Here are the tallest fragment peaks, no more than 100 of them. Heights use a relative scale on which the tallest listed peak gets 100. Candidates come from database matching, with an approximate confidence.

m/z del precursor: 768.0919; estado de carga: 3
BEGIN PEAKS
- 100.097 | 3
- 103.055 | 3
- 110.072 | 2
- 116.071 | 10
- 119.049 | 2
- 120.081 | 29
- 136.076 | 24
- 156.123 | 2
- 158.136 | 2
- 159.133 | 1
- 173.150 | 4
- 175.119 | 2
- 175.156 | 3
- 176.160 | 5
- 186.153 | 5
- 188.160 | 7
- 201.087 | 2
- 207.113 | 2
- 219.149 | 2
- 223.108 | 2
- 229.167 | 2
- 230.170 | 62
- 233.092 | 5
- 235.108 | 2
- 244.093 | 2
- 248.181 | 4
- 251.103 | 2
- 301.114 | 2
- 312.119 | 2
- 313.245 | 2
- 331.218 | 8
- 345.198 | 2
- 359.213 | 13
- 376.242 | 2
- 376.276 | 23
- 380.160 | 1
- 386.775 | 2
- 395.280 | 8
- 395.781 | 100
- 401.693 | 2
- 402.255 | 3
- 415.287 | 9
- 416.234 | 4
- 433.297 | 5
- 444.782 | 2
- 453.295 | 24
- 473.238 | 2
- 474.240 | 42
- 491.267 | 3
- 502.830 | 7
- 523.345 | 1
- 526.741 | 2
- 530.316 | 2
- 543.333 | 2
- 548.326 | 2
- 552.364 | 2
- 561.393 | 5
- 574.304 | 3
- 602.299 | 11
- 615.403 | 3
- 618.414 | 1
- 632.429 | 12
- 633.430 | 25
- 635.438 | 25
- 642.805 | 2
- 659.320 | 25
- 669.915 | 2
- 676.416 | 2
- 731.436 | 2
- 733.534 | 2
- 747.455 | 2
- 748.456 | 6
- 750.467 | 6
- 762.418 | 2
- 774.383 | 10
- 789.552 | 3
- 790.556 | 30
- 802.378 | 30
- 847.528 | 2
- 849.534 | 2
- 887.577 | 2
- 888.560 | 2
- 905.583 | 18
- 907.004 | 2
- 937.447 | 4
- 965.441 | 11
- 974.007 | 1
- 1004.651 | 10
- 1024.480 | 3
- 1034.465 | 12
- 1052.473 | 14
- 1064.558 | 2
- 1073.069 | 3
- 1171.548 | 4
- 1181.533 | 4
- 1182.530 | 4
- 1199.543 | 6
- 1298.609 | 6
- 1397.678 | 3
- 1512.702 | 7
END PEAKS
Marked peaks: imm. F (120.08), imm. Y (136.08), GE[Methyl] internal (201.09), SF-28 internal (207.11), YS-28 internal (223.11), whole tag (230.17), YS-18 internal (233.09), SF internal (235.11), DQ internal (244.09), YS internal (251.10), DQG internal (301.11), a1 (331.22), b1 (359.21), y1 (376.28), y3^2 (395.78), GK[TMT6plex] internal (415.29), y4-17^2 (444.78), y4^2 (453.30), b2 (474.24), y5^2 (502.83), DGK[TMT6plex] internal (530.32), y6^2 (552.36), a3 (574.30), b3 (602.30), b4 (659.32), y2 (733.53), precursor-17^3 (762.42), a5 (774.38), y3 (790.56), b5 (802.38), y4-18 (887.58), y4-17 (888.56), y4 (905.58), a6 (937.45), b6 (965.44), y5 (1004.65), a7 (1024.48), b7-18 (1034.47), b7 (1052.47), a8 (1171.55), b8-18 (1181.53), b8-18 M+1 (1182.53), b8 (1199.54), b9 (1298.61), b10 (1397.68), b11 (1512.70)
ID: [TMT6plex]-EDQGE[Methyl]YSFVVDGK[TMT6plex]K[TMT6plex]
Match confidence: very likely
Modifications: a TMT 6/10/11-plex tag on the N-terminus, methylation on E5, a TMT 6/10/11-plex tag on K13 and a TMT 6/10/11-plex tag on K14
Molecular formula: C95[13C]12H167N20[15N]3O32
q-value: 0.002
From protein: Titin (Ttn, A2ASS6)
Order taken from the database: none

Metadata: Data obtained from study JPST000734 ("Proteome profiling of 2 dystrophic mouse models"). Origin (species): Mus musculus. Sample details: strain: C57BL/6 background; material: tibialis anterior muscle; health: mixed: healthy and Duchenne muscular dystrophy models; multiplexed genotypes: wild type, mdx, mdx52 (3 mice each); fraction: IEF fraction 36. Protease used: trypsin. Tandem mass spectra were obtained on Q Exactive by means of HCD fragmentation.